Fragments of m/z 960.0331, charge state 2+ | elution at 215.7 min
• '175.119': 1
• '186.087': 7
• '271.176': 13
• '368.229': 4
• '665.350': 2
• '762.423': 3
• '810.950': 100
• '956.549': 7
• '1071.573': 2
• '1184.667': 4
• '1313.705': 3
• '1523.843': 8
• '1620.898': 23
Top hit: GAGLPPLELDGQQLELLR - 90%
Calculated mass: 1918.0524 Da | Precursor error: -0.4 ppm | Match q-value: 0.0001 | Protein match: Aminopeptidase N (pepN, Q88LB8) | Protein positions: 50-67 | Residues whose order the peaks leave open: G1-G3, P6-L7, G11-L17
Ion assignments:
y1	175.12
b3	186.09
y2-NH3	271.18
int(PPLELD)	665.35
y13++	762.42
y14++	810.95
y8	956.55
y9	1071.57
y10	1184.67
y11	1313.71
y13	1523.84
y14	1620.90

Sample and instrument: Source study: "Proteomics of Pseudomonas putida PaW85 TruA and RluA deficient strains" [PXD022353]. Sample origin: Pseudomonas putida KT2440. Sample details: strain: PaW85 (KT2440 isogenic); material: whole cells; genotype: wild type; medium: M9 glucose + casamino acids; time: mid-log phase. Digestion was done with trypsin. Which instrument? LTQ Orbitrap XL.